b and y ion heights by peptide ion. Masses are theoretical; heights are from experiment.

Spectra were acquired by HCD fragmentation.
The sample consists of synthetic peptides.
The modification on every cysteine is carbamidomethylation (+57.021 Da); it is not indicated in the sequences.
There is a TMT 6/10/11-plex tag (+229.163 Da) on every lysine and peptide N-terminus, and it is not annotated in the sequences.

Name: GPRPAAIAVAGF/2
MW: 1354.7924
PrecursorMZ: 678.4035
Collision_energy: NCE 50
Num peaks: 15
166.086 999 y1
223.108 500 y2
287.192 250 b1
384.244 20 b2
390.240 699 b6^2
446.782 480 b7^2
482.301 270 b8^2
531.835 30 b9^2
540.346 120 b3
577.334 10 y6
637.398 10 b4
708.435 100 b5
779.473 230 b6
892.557 110 b7
963.594 90 b8

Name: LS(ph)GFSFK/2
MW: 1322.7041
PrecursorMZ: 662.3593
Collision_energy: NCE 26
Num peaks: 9
343.254 350 b1
376.276 310 y1
510.253 579 b2
523.344 250 y2
610.376 380 y3
714.343 160 b4
757.445 100 y4
814.466 999 y5
981.464 100 y6

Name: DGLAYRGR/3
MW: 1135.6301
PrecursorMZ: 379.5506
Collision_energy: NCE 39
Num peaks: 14
175.119 350 y1
194.624 20 y3^2
232.140 270 y2
276.156 40 y4^2
311.675 90 y5^2
345.197 260 b1
368.217 40 y6^2
396.727 999 y7^2
402.219 909 b2
453.256 20 b6^2
515.303 460 b3
551.305 40 y4
586.340 200 b4
622.342 50 y5

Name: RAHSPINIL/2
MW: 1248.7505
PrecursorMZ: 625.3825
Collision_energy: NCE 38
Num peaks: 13
245.186 20 y2
341.203 70 b4^2
359.229 10 y3
386.271 20 b1
389.730 70 b5^2
446.272 180 b6^2
457.308 10 b2
503.293 999 b7^2
559.835 100 b8^2
594.367 40 b3
681.399 40 b4
891.536 20 b6
1005.579 70 b7

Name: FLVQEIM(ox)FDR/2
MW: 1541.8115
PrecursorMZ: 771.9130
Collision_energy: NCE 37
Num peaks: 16
175.119 999 y1
290.146 70 y2
377.239 709 b1
437.214 140 y3
490.323 669 b2
584.250 10 y4
589.391 609 b3
717.450 440 b4
826.376 10 y6
846.492 839 b5
954.435 30 y7
959.576 270 b6
1053.503 30 y8
1106.612 20 b7
1166.587 30 y9
1368.707 30 b9

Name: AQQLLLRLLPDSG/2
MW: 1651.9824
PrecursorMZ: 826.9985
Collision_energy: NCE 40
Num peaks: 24
163.071 40 y2
278.098 70 y3
301.207 769 b1
375.151 579 y4
429.266 500 b2
488.235 80 y5
526.843 999 b7^2
557.324 849 b3
583.385 310 b8^2
639.927 280 b9^2
670.409 899 b4
688.453 50 b10^2
745.966 659 b11^2
757.420 100 y7
783.493 839 b5
870.504 100 y8
896.577 290 b6
983.588 130 y9
1052.678 50 b7
1096.672 150 y10
1165.762 20 b8
1224.731 120 y11
1278.846 50 b9
1352.790 150 y12

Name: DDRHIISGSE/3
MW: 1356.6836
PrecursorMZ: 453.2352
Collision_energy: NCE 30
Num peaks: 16
148.060 599 y1
235.092 240 y2
292.114 30 y3
308.666 30 b3^2
345.197 220 b1
377.196 220 b4^2
379.146 30 y4
433.738 430 b5^2
460.224 60 b2
490.280 509 b6^2
533.796 260 b7^2
562.307 999 b8^2
605.314 40 y6
605.823 799 b9^2
616.325 20 b3
866.468 10 b5

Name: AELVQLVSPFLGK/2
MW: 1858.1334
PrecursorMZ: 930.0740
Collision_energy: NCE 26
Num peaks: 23
301.207 130 b1
376.276 110 y1
430.250 260 b2
433.297 300 y2
543.334 340 b3
546.381 80 y3
642.402 629 b4
693.450 30 y4
770.461 450 b5
790.502 759 y5
877.534 999 y6
883.545 609 b6
976.603 509 y7
982.613 829 b7
1069.646 500 b8
1089.687 280 y8
1217.745 350 y9
1313.767 40 b10
1316.814 160 y10
1426.851 90 b11
1429.898 100 y11
1483.872 30 b12
1558.941 60 y12